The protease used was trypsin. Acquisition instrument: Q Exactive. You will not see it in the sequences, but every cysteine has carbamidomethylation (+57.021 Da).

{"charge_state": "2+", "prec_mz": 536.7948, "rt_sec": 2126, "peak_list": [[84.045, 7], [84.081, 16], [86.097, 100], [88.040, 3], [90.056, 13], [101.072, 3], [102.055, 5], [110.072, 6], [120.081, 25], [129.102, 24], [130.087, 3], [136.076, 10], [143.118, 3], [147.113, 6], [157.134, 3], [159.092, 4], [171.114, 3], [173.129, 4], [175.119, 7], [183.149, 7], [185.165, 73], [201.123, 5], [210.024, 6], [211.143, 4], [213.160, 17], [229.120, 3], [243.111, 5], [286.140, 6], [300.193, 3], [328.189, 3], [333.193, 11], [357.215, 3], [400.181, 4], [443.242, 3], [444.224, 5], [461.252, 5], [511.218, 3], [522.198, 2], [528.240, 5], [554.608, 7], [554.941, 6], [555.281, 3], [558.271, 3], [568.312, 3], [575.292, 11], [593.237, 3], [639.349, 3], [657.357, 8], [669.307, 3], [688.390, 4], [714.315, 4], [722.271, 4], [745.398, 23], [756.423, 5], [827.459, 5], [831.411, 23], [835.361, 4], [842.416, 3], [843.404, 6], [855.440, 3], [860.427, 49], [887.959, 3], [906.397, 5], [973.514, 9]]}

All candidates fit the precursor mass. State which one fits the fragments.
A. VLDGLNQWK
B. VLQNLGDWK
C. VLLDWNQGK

A: VLDGLNQWK. Matched b and y ions stand at 9 for A, 5 for B and 4 for C.

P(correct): 99%
Fragment annotation: immonium Q-NH3 at 84.05 | immonium K-NH3 at 84.08 | immonium L/I at 86.10 | immonium D at 88.04 | immonium Q at 101.07 | y1-H2O at 129.10 | y1-NH3 at 130.09 | int GL-CO at 143.12 | y1 at 147.11 | immonium W at 159.09 | int GL at 171.11 | a2 at 185.17 | int LD-CO at 201.12 | b2 at 213.16 | int LD at 229.12 | int NQ at 243.11 | int LDG at 286.14 | a3 at 300.19 | b3 at 328.19 | y2 at 333.19 | int DGLN at 400.18 | y3-H2O at 443.24 | y3-NH3 at 444.22 | y3 at 461.25 | y4-NH3 at 558.27 | y4 at 575.29 | y6 at 745.40 | y7-H2O at 842.42 | y7-NH3 at 843.40 | y7 at 860.43 | y8 at 973.51